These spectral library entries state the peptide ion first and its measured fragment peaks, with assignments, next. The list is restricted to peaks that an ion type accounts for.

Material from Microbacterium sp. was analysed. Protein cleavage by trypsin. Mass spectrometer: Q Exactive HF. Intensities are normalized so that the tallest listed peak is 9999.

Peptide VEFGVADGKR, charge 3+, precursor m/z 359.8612
102.055 <1614> imm E; 120.081 <9999> imm F; 129.102 <4194> int(GV-CO); 157.097 <480> int(GV); 175.119 <3442> y1
177.103 <662> int(FG-CO); 201.123 <6547> a2; 205.098 <1783> int(FG); 229.119 <2129> b2; 303.215 <1444> y2
475.264 <1991> y4; 546.300 <6918> y5; 645.372 <641> y6; 702.390 <3925> y7
How sure: firm

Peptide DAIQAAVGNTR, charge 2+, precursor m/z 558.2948
86.097 <9999> imm L/I; 175.119 <1096> y1; 187.072 <1624> b2; 242.150 <3405> int(IQ); 299.171 <1629> int(AAVG)
447.231 <4780> y4; 546.298 <1923> y5; 617.336 <5524> y6; 688.372 <7208> y7; 816.433 <5166> y8
How sure: firm

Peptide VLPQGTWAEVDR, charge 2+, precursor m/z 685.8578
175.119 <3213> y1; 185.165 <4033> a2; 198.123 <2922> int(PQ-CO); 213.159 <1173> b2; 226.118 <7065> int(PQ)
283.140 <1000> int(PQG); 518.257 <890> y4; 579.778 <2868> y10++; 589.292 <2707> y5; 775.372 <2820> y6
933.440 <9999> y8; 1061.489 <2474> y9; 1158.550 <4941> y10
How sure: firm